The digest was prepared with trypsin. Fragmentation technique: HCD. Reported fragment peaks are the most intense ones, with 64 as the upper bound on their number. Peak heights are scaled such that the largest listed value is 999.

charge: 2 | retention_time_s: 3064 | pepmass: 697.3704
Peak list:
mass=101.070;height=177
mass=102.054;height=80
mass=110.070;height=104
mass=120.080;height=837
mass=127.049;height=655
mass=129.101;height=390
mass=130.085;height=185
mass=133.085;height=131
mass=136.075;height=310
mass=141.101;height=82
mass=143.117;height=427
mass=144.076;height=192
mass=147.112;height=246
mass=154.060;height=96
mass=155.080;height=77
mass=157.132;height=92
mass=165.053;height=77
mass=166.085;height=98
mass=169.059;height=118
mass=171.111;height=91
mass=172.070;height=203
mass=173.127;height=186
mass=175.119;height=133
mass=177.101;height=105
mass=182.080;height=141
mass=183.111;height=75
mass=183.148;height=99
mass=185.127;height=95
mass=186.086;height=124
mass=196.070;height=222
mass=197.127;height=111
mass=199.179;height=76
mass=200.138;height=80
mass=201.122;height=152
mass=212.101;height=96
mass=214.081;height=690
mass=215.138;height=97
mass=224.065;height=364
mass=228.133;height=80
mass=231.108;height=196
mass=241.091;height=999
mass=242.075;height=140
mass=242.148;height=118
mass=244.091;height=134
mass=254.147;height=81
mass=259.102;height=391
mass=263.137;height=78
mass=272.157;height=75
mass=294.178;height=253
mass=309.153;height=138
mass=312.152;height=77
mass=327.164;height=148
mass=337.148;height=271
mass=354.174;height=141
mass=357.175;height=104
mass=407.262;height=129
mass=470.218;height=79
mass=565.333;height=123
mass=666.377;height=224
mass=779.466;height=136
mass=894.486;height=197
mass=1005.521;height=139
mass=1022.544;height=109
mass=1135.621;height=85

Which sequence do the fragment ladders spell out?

The precursor, m/z 697.3704 with charge state 2+, has neutral mass 1392.726 Da.

For the y series, read from the C-terminus and start from water plus a proton (19.018):
y1 147.112: +128.094 = K
y2 294.178: +147.066 = F
y3 407.262: +113.084 = L/I
y5 565.333: +158.071 = possibly A + S, or G + T (order not shown)
y6 666.377: +101.044 = T
y7 779.466: +113.089 = L/I
y8 894.486: +115.020 = D
y9 1022.544: +128.058 = Q
y10 1135.621: +113.077 = L/I
How far from the last y ion to MH+? 258.11 = unidentified residues

b ions: N-terminus first, starting mass one proton (1.007):
b1 172.070: +171.063 = N with the terminal +57.02
b2 259.102: +87.032 = S

Result: [Carbamidomethyl]-NSLQDLT<gap 158.071>LFK, incomplete where a mass is shown. L stands for leucine or isoleucine, which have the same mass.

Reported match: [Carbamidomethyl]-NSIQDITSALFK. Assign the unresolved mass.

158.071 Da is SA, whose residues add up to 158.069.
Peptide mass: 1392.725 Da (calculated).

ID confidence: 85%
Ion assignments: 147.112 y(1), 294.178 y(2), 407.262 y(3), 565.333 y(5), 666.377 y(6), 779.466 y(7), 894.486 y(8), 1022.544 y(9), 1135.621 y(10), 172.070 b(1), 259.102 b(2), 129.101 y(1)-H2O, 130.085 y(1)-NH3, 1005.521 y(9)-NH3, 241.091 b(2)-H2O, 242.075 b(2)-NH3, 354.174 b(3)-H2O, 144.076 a(1), 231.108 a(2), 157.132 int(AL-CO), 173.127 int(SI-CO), 183.111 int(SI-H2O), 185.127 int(AL), 197.127 int(IT-H2O), 201.122 int(SI), 215.138 int(IT), 242.148 int(IQ), 244.091 int(QD), 254.147 int(SAL-H2O), 272.157 int(SAL), 357.175 int(IQD), 101.070 Imm-Q, 120.080 Imm-F